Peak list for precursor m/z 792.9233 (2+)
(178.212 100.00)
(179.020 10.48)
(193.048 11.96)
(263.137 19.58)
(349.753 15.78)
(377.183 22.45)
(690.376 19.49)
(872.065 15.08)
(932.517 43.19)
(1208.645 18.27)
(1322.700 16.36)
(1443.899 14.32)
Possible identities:
* YVNYIK(gg)TSEVVR | highly likely, 90%
Chemical formula: C71H113N19O22 | Theoretical neutral mass: 1583.8308 Da | Precursor mass error: +0.8 ppm | Intensity explained: 45% | Protein: Endoplasmic reticulum membrane protein complex subunit 7 (EMC7, Q9NPA0) | Protein positions: 122-133 | Taxon: Homo sapiens | Precursor neutral mass: 1583.832 Da | Residues whose order the peaks leave open: Y1-V2, Y4-I5, T7-R12
Labelled peaks:
690.376  y6
932.517  y7
1208.645  y9
1322.700  y10
263.137  b2
377.183  b3

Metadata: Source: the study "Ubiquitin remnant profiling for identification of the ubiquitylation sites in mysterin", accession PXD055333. The biological material was derived from Homo sapiens. Conditions of this sample: strain: HEK293T; material: cells; extract: K-ε-GG ubiquitin remnant peptide enrichment. For digestion, trypsin was used. Which instrument and fragmentation? Orbitrap Fusion Lumos and HCD.